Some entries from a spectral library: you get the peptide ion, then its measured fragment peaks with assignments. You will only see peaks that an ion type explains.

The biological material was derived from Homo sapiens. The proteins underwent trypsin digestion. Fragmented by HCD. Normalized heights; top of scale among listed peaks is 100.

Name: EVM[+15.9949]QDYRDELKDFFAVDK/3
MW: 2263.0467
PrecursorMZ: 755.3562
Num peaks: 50
120.081 9 F immonium
129.102 52 y1-H2O
130.087 18 y1-NH3
147.113 32 y1
201.124 69 a2
211.108 10 b2-H2O
229.118 16 b2
244.129 10 y2-H2O
262.140 53 y2
276.101 5 int M[+15.9949]Q
358.143 29 b3-H2O
361.209 15 y3
376.153 6 b3
410.169 9 int DFF
432.246 15 y4
481.209 12 int DFFA
485.257 14 y8++
541.798 17 y9++
579.313 11 y5
597.315 6 y10-H2O++
597.815 7 y10-H2O++ isotope
601.226 6 b5-H2O
606.323 7 y10++
679.323 15 y16+++
708.375 7 y6-H2O
712.347 6 y17+++
726.383 22 y6
734.023 22 precursor-CH4SO+++
734.357 35 precursor-CH4SO+++ isotope
749.353 60 precursor-H2O+++
749.687 100 precursor-NH3+++
760.839 6 b12-H2O++
761.336 6 b12-NH3++
823.413 29 y13++
841.409 48 y7
880.928 12 y14++
936.452 12 y15-NH3++
944.957 20 y15++
945.456 26 y15++ isotope
969.501 17 y8
986.478 25 y16-CH4SO++
1009.968 6 y16-NH3++
1018.479 30 y16++
1018.977 47 y16++ isotope
1050.973 6 b17-NH3++
1053.427 6 b8
1164.467 13 b9-H2O
1182.481 9 b9
1277.550 12 b10-H2O
1295.560 9 b10
ID confidence: 0.99